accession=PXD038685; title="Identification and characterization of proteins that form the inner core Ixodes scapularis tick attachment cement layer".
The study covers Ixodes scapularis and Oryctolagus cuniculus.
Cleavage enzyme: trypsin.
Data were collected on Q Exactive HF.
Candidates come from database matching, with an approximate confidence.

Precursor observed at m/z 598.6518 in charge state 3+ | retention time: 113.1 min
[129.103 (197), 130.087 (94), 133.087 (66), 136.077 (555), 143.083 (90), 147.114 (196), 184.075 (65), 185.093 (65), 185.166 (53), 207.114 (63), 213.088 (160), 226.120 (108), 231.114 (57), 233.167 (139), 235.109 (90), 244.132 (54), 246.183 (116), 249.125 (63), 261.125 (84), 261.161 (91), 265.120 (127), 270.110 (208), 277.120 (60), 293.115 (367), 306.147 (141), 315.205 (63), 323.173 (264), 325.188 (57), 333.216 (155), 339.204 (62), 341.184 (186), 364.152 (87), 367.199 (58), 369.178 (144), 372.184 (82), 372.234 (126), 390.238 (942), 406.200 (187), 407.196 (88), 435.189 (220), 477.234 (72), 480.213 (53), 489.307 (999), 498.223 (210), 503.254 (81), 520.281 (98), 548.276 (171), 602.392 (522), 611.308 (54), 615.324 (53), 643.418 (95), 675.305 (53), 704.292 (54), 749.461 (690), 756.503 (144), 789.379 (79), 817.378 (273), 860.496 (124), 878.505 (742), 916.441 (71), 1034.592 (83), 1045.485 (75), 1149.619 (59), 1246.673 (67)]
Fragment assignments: 147.114 is y1 +K, 246.183 is y2 +V, 333.216 is y3 +S, 390.238 is y4 +G, 489.307 is y5 +V, 602.392 is y6 +L, 749.461 is y7 +F, 878.505 is y8 +E, 1034.592 is y10 +GV, 1149.619 is y11 +D, 1246.673 is y12 +P, 143.083 is b2 +AA, 306.147 is b3 +Y, 435.189 is b4 +E, 548.276 is b5 +L, 817.378 is b8 +PDG, 916.441 is b9 +V, 1045.485 is b10 +E, 129.103 is y1-H2O, 130.087 is y1-NH3, 315.205 is y3-H2O, 860.496 is y8-H2O, 615.324 is y12-NH3^2+, 407.196 is a4, 520.281 is a5, 789.379 is a8, 185.093 is internal PD-CO, 207.114 is internal AY-CO, 213.088 is internal PD, 226.120 is internal VGS-H2O, 233.167 is internal FL-CO, 235.109 is internal AY, 244.132 is internal VGS, 249.125 is internal EF-CO, 261.161 is internal FL, 265.120 is internal YE-CO, 270.110 is internal PDG, 277.120 is internal EF, 293.115 is internal YE, 364.152 is internal AYE, 369.178 is internal PDGV, 406.200 is internal YEL, 477.234 is internal AYEL, 498.223 is internal PDGVE, 503.254 is internal YELP, 136.077 is imm Y
Best hit: AAYELPDGVEFLVGSVK (almost certain, 99%)
Mass error: +4.9 ppm; Bond coverage: 15 of 16; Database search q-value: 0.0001; Protein match: Cuticular protein, putative (IscW_ISCW006422, B7PLC7)